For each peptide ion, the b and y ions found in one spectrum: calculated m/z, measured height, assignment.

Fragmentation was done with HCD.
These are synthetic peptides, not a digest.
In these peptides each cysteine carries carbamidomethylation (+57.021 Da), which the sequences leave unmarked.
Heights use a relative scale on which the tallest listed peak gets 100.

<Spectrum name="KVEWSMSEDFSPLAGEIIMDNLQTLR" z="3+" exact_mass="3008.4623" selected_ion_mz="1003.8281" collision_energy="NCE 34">
<mz>175.119 228.171 288.203 357.213 389.251 517.309 543.293 630.393 663.787 712.314 744.436 761.365 842.459 848.397 859.463 977.440 990.504 1092.467 1103.588 1216.672 1239.535 1326.567 1345.714 1402.736 1473.773 1536.704 1586.857</mz>
<y>41 6 11 12 30 24 12 6 5 9 44 11 9 9 62 7 100 23 93 30 12 29 5 35 13 7 6</y>
<ion>"y1" "b2" "y2" "b3" "y3" "y4" "b4" "y5" "b11++" "b12++" "y6" "b6" "y15++" "b7" "y7" "b8" "y8" "b9" "y9" "y10" "b10" "b11" "y11" "y12" "y13" "b13" "y14"</ion>
</Spectrum>

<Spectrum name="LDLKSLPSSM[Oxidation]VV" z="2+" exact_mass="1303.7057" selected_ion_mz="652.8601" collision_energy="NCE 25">
<mz>118.086 217.155 229.118 342.202 364.190 470.297 471.269 538.805 544.786 557.329 594.321 635.307 670.413 748.391 767.466 854.498 941.530 963.518 1076.602 1088.566 1187.634</mz>
<y>5 31 13 4 4 4 6 3 37 6 24 100 41 3 3 6 6 5 6 44 4</y>
<ion>"y1" "y2" "b2" "b3" "y3" "b4" "b9++" "y10++" "b10++" "b5" "b11++" "y6" "b6" "y7" "b7" "b8" "b9" "y9" "y10" "b10" "b11"</ion>
</Spectrum>

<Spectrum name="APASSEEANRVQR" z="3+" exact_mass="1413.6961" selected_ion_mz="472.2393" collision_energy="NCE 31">
<mz>169.097 175.119 240.134 327.166 372.217 436.738 501.260 544.776 588.292 623.810 672.337</mz>
<y>17 5 4 1 3 4 3 13 49 100 14</y>
<ion>"b2" "y1" "b3" "b4" "y6++" "y7++" "y8++" "y9++" "y10++" "y11++" "y12++"</ion>
</Spectrum>

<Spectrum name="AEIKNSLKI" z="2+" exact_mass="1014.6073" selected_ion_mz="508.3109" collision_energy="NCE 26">
<mz>132.102 201.087 260.197 314.171 322.174 351.729 373.281 408.271 442.266 442.764 460.313 472.792 574.356 643.341 702.451 756.425 815.535 884.520 944.578</mz>
<y>13 71 49 12 1 6 3 100 4 28 4 17 25 17 45 97 45 13 2</y>
<ion>"y1" "b2" "y2" "b3" "b6++" "y6++" "y3" "y7++" "b4" "b8++" "y4" "y8++" "y5" "b6" "y6" "b7" "y7" "b8" "y8"</ion>
</Spectrum>

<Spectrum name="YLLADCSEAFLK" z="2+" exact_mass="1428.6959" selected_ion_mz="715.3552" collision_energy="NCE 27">
<mz>147.113 260.197 277.155 390.239 407.265 461.276 478.302 485.221 520.740 576.303 577.282 607.345 633.824 694.377 854.408 969.435 1023.445 1040.472 1153.556 1170.514 1266.640</mz>
<y>9 11 100 25 11 5 7 2 4 3 25 5 3 12 20 59 3 96 93 2 6</y>
<ion>"y1" "y2" "b2" "b3" "y3" "b4" "y4" "y8++" "y9++" "b5" "y10++" "y5" "y11++" "y6" "y7" "y8" "b9" "y9" "y10" "b10" "y11"</ion>
</Spectrum>

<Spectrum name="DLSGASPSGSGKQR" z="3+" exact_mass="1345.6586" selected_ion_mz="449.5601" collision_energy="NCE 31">
<mz>175.119 229.118 288.167 303.178 316.150 316.677 360.193 408.720 452.236 487.754 488.294 516.265 559.781 575.326 616.323 632.347 719.379 816.432 903.464</mz>
<y>8 31 2 4 4 3 6 100 56 10 5 21 62 7 1 18 26 81 9</y>
<ion>"y1" "b2" "y5++" "y2" "b3" "y6++" "y7++" "y8++" "y9++" "y10++" "y4" "y11++" "y12++" "y5" "y13++" "y6" "y7" "y8" "y9"</ion>
</Spectrum>